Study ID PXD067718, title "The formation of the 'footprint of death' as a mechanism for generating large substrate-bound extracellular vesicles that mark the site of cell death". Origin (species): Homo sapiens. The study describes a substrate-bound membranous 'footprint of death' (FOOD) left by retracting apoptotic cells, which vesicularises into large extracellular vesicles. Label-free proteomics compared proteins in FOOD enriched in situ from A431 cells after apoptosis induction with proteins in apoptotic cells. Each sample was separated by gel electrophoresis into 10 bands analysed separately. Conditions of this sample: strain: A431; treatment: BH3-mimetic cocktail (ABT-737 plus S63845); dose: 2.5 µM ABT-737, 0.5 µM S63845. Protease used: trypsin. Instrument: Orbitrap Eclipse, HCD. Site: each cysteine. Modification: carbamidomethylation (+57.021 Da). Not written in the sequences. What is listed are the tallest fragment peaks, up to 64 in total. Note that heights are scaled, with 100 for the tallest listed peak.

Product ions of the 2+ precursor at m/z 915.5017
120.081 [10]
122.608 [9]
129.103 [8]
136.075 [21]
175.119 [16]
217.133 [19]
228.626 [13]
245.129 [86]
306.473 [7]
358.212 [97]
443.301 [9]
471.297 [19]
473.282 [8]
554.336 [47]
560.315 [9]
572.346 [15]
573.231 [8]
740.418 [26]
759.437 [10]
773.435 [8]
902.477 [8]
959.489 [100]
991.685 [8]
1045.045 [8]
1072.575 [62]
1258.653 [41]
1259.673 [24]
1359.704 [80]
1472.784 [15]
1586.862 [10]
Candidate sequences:
  [Delta:H(2)C(2)]-FALITWIGENVSGLQR (confidence 90%)
PTMs: an acetaldehyde adduct on the N-terminus; Theoretical neutral mass: 1828.9836 Da; Precursor error: +2.9 ppm; Share of listed intensity explained: 84%; Organism: Homo sapiens
Peaks accounted for: 120.08 -> F immonium | 175.12 -> y1 | 217.13 -> a2 | 245.13 -> b2 | 358.21 -> b3 | 443.30 -> a4 | 471.30 -> b4 | 473.28 -> y4 | 554.34 -> b5-H2O | 560.32 -> y5 | 572.35 -> b5 | 740.42 -> b6-H2O | 773.44 -> y7 | 902.48 -> y8 | 959.49 -> y9 | 1072.58 -> y10 | 1258.65 -> y11 | 1359.70 -> y12 | 1472.78 -> y13